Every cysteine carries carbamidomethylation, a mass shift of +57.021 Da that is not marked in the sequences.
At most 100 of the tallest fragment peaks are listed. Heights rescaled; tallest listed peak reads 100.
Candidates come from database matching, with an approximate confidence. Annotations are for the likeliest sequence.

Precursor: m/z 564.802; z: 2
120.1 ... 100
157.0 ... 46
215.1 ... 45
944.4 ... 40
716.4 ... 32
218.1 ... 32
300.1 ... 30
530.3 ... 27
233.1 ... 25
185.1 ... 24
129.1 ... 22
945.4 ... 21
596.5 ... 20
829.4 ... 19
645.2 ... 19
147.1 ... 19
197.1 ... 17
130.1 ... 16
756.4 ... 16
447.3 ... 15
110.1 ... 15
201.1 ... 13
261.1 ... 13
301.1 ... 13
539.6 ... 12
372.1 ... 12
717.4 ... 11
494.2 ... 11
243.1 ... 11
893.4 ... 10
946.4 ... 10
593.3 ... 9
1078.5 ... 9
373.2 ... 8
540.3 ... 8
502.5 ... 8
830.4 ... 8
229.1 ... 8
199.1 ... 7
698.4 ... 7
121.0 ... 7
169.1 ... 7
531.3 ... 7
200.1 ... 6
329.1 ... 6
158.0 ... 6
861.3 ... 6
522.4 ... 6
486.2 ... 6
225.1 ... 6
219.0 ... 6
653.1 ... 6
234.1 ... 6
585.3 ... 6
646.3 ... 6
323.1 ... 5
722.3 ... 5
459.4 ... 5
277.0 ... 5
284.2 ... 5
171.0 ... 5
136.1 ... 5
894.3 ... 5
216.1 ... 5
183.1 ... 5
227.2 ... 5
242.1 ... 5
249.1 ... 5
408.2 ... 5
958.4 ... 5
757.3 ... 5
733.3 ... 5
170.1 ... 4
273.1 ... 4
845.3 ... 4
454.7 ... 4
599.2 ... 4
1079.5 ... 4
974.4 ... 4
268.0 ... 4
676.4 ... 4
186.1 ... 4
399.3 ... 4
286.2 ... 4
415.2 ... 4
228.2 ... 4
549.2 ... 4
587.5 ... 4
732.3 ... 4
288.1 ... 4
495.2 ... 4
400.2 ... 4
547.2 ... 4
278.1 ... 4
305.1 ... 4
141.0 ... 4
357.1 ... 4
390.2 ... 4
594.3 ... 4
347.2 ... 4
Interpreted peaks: 157.0 = a2; 944.4 = y8; 716.4 = y6; 300.1 = b3; 530.3 = y4; 185.1 = y1 or b2; 945.4 = y8 M+1; 829.4 = y7; 645.2 = y5; 717.4 = y6 M+1; 830.4 = y7 M+1; 698.4 = y6-H2O; 531.3 = y4 M+1; 646.3 = y5 M+1; 599.2 = b6; 399.3 = y3; 286.2 = y2
Plausible peptides:
- ALDLADMITR[+10.0083] 99%
Modifications: a heavy SILAC label on R10
Chemical formula: C41[13C]6H83N9[15N]4O16S
Calculated monoisotopic mass: 1127.5884 Da
Source protein: DNA ligase 3 (LIG3, P49916)
Location: 639-648
Neutral mass: 1127.589 Da
Order not shown by the fragments: A1-L2, T9-R10

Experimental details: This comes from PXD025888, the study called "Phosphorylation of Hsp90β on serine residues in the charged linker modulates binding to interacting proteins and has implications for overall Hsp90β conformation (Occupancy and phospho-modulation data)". Source species: Homo sapiens. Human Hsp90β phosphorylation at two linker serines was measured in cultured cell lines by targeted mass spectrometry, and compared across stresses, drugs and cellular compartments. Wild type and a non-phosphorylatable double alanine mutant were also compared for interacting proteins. Spectra from Orbitrap Fusion. The fragment scans are low resolution (about ±0.5 m/z).